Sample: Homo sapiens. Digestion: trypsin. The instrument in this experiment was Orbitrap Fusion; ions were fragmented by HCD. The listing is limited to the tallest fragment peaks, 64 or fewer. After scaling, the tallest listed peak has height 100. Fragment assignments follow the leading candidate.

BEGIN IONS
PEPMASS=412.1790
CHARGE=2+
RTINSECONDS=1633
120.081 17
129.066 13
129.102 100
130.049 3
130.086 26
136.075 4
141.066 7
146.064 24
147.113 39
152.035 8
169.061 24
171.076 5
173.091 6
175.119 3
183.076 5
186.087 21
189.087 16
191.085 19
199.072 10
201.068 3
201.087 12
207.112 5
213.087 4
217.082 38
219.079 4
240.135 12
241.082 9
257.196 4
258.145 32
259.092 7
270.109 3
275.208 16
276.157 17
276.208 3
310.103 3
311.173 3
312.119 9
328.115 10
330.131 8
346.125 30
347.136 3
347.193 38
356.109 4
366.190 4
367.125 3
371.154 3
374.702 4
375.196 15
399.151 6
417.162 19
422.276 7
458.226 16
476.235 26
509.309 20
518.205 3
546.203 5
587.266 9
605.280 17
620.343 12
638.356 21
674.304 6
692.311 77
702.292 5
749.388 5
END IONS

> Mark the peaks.
y1-H2O+ (129.102), y1-NH3+ (130.086), y1+ (147.113), a2+ (191.085), b2-H2O+ (201.068), b2+ (219.079), y2-H2O+ (258.145), y2+ (276.157), int(EEA-H2O) (312.119), int(SEE-H2O) (328.115), int(EEA) (330.131), int(SEE) (346.125), y3+ (347.193), int(SEEA) (417.162), y4-H2O+ (458.226), y4+ (476.235), y5-H2O+ (587.266), y5+ (605.280), y6-H2O+ (674.304), y6+ (692.311)

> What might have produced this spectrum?
MSEEAEK
Est. probability: 0.99

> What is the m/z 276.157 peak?
m/z 276.157 = y2+; the last 2 residues (EK), charge 1+.